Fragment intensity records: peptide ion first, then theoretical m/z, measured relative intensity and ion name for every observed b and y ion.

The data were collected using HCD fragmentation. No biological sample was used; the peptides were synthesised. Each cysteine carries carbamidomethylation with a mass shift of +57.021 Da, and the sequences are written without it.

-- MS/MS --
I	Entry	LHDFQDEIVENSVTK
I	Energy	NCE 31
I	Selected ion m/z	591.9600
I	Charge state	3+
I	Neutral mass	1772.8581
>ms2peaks
147.113 = 29 = y(1)
248.160 = 24 = y(2)
251.150 = 30 = b(2)
321.156 = 7 = b(5)^2
347.229 = 9 = y(3)
366.177 = 29 = b(3)
378.669 = 10 = b(6)^2
388.711 = 5 = y(7)^2
443.190 = 7 = b(7)^2
445.253 = 3 = y(8)^2
509.774 = 3 = y(9)^2
548.304 = 37 = y(5)
641.304 = 27 = b(5)
670.810 = 2 = b(11)^2
677.346 = 78 = y(6)
756.331 = 36 = b(6)
762.365 = 1 = y(13)^2
776.415 = 100 = y(7)
814.384 = 1 = b(14)^2
830.894 = 1 = y(14)^2
885.374 = 85 = b(7)
889.499 = 18 = y(8)
998.458 = 25 = b(8)
1018.542 = 2 = y(9)
1133.568 = 1 = y(10)
1226.569 = 1 = b(10)

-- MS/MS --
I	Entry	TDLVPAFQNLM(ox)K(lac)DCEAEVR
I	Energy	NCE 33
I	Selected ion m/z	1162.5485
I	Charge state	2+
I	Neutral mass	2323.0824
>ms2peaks
175.119 = 40 = y(1)
217.082 = 42 = b(2)
274.187 = 13 = y(2)
330.166 = 100 = b(3)
403.230 = 9 = y(3)
429.234 = 9 = b(4)
474.267 = 20 = y(4)

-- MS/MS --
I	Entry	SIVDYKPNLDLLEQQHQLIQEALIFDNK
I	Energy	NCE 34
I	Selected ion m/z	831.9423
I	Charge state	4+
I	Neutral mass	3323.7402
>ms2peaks
147.113 = 21 = y(1)
201.123 = 100 = b(2)
261.156 = 59 = y(2)
300.192 = 11 = b(3)
376.183 = 33 = y(3)
415.219 = 11 = b(4)
523.251 = 86 = y(4)
573.295 = 5 = b(10)^2
578.282 = 8 = b(5)
636.335 = 50 = y(5)
706.377 = 5 = b(6)
716.396 = 5 = y(12)^2
749.419 = 35 = y(6)
803.430 = 4 = b(7)
803.432 = 4 = y(20)^3
820.456 = 30 = y(7)
859.450 = 4 = b(22)^3
912.984 = 11 = y(15)^2
917.473 = 32 = b(8)
947.489 = 10 = b(16)^2
949.499 = 21 = y(8)
977.505 = 5 = y(16)^2
1011.518 = 26 = b(17)^2
1030.557 = 5 = b(9)
1034.047 = 5 = y(17)^2
1042.215 = 5 = y(26)^3
1068.060 = 21 = b(18)^2
1077.557 = 29 = y(9)
1090.589 = 9 = y(18)^2
1124.602 = 8 = b(19)^2
1145.584 = 21 = b(10)
1188.632 = 14 = b(20)^2
1190.642 = 21 = y(10)
1253.153 = 5 = b(21)^2
1258.668 = 8 = b(11)
1288.671 = 8 = b(22)^2
1303.726 = 10 = y(11)
1310.193 = 22 = y(22)^2
1431.784 = 16 = y(12)
1500.794 = 5 = b(13)
1568.843 = 8 = y(13)

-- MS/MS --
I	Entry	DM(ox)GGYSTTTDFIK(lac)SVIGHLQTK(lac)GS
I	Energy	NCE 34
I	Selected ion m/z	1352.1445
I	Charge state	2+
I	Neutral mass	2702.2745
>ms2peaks
263.070 = 40 = b(2)
363.187 = 35 = y(3)
377.113 = 80 = b(4)
540.176 = 48 = b(5)
842.437 = 40 = y(7)
899.458 = 100 = y(8)
1012.542 = 71 = y(9)
1111.611 = 28 = y(10)
1198.643 = 56 = y(11)
1398.759 = 69 = y(12)
1511.843 = 23 = y(13)
1658.911 = 23 = y(14)

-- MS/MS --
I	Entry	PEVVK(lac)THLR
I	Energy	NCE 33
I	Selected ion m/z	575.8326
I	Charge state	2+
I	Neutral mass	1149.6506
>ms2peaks
175.119 = 26 = y(1)
227.103 = 100 = b(2)
288.203 = 10 = y(2)
313.181 = 3 = b(5)^2
326.171 = 51 = b(3)
363.716 = 3 = y(5)^2
413.251 = 4 = y(6)^2
425.239 = 4 = b(4)
425.262 = 12 = y(3)
462.785 = 9 = y(7)^2
526.310 = 37 = y(4)
527.306 = 10 = y(8)^2
625.356 = 3 = b(5)
726.426 = 67 = y(5)
825.494 = 81 = y(6)
863.462 = 3 = b(7)
924.562 = 95 = y(7)
976.546 = 3 = b(8)
1053.605 = 48 = y(8)

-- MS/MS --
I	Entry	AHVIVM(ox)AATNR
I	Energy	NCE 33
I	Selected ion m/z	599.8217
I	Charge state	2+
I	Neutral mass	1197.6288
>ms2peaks
175.119 = 8 = y(1)
209.103 = 100 = b(2)
308.172 = 70 = b(3)
421.256 = 10 = b(4)
532.284 = 7 = y(5)
564.303 = 9 = y(10)^2
679.319 = 14 = y(6)
778.388 = 18 = y(7)
891.472 = 45 = y(8)
990.540 = 29 = y(9)